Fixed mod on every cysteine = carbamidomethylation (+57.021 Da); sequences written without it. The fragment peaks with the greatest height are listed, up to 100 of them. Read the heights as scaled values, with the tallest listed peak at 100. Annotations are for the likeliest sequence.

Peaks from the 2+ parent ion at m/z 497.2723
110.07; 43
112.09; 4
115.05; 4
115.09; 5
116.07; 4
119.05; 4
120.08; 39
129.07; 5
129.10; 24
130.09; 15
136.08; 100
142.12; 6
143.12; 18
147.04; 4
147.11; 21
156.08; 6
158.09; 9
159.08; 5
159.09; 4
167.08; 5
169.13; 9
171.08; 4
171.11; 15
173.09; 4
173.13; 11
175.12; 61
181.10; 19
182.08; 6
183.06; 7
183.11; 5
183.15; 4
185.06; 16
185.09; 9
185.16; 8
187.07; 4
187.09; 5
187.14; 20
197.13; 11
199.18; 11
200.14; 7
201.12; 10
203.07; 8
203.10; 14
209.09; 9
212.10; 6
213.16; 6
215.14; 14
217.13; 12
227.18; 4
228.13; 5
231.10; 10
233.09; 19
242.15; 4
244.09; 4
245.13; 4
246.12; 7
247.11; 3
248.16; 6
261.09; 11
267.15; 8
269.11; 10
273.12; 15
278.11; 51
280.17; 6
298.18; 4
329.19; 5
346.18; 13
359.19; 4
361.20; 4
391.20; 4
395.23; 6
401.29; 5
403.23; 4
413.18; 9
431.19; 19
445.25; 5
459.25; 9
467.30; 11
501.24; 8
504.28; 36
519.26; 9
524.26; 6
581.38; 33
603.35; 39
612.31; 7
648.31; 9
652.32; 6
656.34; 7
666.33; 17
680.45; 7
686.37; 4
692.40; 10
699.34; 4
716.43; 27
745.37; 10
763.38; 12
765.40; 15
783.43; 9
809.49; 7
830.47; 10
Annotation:
136.08 Imm-Y
175.12 y1
278.11 b2
603.35 y5
504.28 y4
716.43 y6
273.12 y2-17
261.09 b2-17
830.47 y7
158.09 y1-17
112.09 Imm-R-17
391.20 b3
403.23 y3
Best hit: YNIVTIDR (prob. 0.99)
Modifications: none | Precursor error: +1.0 ppm | Bonds covered: 6 of 7 | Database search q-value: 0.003 | Precursor neutral mass: 992.530 Da

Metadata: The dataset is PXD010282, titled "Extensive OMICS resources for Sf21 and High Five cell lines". Organisms in this study: Spodoptera frugiperda and Trichoplusia ni. The sample: strain: Sf21; material: cells; extract: tryptic peptides, high pH reversed-phase prefractionated; method: MaxQuant Andromeda peak list, HCD FTMS. Proteolysis was carried out with trypsin. Multiply charged fragments may be listed at their singly charged m/z, since the data were charge-deconvoluted.